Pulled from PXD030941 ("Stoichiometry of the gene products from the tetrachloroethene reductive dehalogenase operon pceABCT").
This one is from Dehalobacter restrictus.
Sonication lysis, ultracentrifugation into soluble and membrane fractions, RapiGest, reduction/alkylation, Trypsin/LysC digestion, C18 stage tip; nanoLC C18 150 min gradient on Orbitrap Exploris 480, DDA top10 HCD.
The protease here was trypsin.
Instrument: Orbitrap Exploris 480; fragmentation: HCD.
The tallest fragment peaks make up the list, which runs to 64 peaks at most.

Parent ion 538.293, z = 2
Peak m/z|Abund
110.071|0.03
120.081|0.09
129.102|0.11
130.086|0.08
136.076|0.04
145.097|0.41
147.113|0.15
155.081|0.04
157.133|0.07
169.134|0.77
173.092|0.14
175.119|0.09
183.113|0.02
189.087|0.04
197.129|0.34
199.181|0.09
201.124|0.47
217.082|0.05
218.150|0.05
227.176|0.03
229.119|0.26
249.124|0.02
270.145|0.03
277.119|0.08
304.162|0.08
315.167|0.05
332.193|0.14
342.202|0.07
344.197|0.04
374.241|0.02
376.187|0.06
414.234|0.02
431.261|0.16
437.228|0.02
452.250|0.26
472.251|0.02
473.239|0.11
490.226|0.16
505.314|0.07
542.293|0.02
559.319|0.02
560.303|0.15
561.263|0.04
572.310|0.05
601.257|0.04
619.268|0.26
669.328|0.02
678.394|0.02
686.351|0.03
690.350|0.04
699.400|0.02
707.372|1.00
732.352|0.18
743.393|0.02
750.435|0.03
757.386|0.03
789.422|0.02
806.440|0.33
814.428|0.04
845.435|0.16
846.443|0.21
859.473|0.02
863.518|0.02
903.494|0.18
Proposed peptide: TAPVFEVNAK
Confidence in the match: 99%
Other candidates: -
Explained intensity: 76%
Bonds covered: 8 of 9
Measured neutral mass: 1074.571 Da
Residues the ladder does not order: T1-A2
Peak annotations:
147.113 → y1
218.150 → y2
332.193 → y3
431.261 → y4
560.303 → y5
707.372 → y6
806.440 → y7
903.494 → y8
452.250 → y8^2
173.092 → b2
270.145 → b3
129.102 → y1-H2O
130.086 → y1-NH3
201.124 → y2-NH3
315.167 → y3-NH3
414.234 → y4-NH3
542.293 → y5-H2O
690.350 → y6-NH3
789.422 → y7-NH3
155.081 → b2-H2O
145.097 → a2
169.134 → int(PV-CO)
197.129 → int(PV)
229.119 → int(EV)
249.124 → int(FE-CO)
277.119 → int(FE)
344.197 → int(PVF)
376.187 → int(VFE)
473.239 → int(PVFE)
490.226 → int(FEVN)
572.310 → int(PVFEV)
686.351 → int(PVFEVN)
120.081 → Imm-F